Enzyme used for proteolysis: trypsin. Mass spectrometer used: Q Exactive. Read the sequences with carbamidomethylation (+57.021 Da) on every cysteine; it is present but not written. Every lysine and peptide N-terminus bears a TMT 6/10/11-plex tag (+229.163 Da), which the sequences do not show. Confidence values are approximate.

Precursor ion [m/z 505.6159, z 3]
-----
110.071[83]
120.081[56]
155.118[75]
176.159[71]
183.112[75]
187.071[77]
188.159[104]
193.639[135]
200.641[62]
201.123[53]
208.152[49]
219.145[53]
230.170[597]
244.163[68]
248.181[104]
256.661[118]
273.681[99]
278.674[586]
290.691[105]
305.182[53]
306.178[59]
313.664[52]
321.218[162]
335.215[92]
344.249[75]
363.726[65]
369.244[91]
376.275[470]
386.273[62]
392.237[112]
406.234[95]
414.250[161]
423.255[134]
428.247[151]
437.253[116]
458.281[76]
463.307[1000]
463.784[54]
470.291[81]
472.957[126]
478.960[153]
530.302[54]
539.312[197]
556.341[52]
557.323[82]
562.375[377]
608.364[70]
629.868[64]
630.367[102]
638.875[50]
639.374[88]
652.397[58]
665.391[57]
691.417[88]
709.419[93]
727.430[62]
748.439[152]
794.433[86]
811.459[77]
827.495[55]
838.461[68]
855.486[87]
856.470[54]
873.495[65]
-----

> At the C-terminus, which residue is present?
Lysine, i.e. K.

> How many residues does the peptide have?
Length: 9 residues.

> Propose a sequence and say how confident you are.
RTS[Phospho]LGEVSK (confident, 98%)

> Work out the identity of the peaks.
463.31 -> y2, 230.17 -> cleaved tag, 278.67 -> b3-98^2, 376.28 -> y1, 562.38 -> y3, 748.44 -> y5, 428.25 -> b6-98^2, 193.64 -> b1^2, 472.96 -> precursor-98^3, 335.22 -> b4-98^2, 691.42 -> y4, 855.49 -> b6-98, 470.29 -> b2-17, 187.07 -> int GE, 244.16 -> b2^2, 363.73 -> b5-98^2, 386.27 -> b1, 556.34 -> b3-98

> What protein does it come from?
Neurabin-1 (PPP1R9A, Q9ULJ8), residues 838 to 846.

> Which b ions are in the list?
b1 and b2.

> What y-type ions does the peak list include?
y1, y2, y3, y4 and y5.

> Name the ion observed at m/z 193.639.
The ion at m/z 193.639 is b1^2, corresponding to the first residue (R), charge 2+.